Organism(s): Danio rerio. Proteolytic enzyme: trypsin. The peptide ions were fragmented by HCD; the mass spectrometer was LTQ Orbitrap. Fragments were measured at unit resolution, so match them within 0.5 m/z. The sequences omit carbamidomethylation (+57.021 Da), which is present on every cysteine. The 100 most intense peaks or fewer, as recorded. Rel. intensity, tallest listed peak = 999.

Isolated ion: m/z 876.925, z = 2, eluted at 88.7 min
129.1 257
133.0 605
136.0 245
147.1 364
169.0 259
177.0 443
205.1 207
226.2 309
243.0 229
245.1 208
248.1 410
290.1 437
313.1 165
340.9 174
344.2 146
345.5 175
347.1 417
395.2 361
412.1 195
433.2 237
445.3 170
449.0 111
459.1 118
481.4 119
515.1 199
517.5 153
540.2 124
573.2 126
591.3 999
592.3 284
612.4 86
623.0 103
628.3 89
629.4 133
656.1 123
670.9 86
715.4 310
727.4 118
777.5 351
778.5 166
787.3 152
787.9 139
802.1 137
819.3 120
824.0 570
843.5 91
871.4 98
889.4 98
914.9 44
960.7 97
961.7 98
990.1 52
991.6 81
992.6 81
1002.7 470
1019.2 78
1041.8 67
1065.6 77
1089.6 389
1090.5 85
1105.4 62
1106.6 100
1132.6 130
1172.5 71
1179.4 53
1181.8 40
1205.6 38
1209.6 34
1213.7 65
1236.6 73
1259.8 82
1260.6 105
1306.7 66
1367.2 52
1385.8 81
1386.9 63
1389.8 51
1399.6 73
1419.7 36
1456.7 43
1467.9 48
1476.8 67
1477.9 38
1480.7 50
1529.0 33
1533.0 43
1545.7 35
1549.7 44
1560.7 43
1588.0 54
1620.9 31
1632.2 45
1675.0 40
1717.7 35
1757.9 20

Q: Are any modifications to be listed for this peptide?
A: None.

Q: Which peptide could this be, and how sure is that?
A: GFCEGLSPQWPVFTK
Conf.: 0.99

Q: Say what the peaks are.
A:
129.1 → y1-H2O
147.1 → y1
177.0 → a2
205.1 → b2
248.1 → y2
347.1 → b3-H2O
395.2 → y3
573.2 → y5-H2O
591.3 → y5
592.3 → y5 iso1
777.5 → y6
778.5 → y6 iso1
1002.7 → y8
1089.6 → y9
1090.5 → y9 iso1
1259.8 → y11

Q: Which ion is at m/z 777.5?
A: The ion y6 gives the peak at m/z 777.5; it corresponds to the last 6 residues (WPVFTK), charge 1+.

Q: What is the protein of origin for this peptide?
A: Tetraspanin (cd82b, Q7T2E0), residues 189 to 203.

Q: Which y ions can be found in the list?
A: y1, y2, y3, y5, y6, y8, y9 and y11.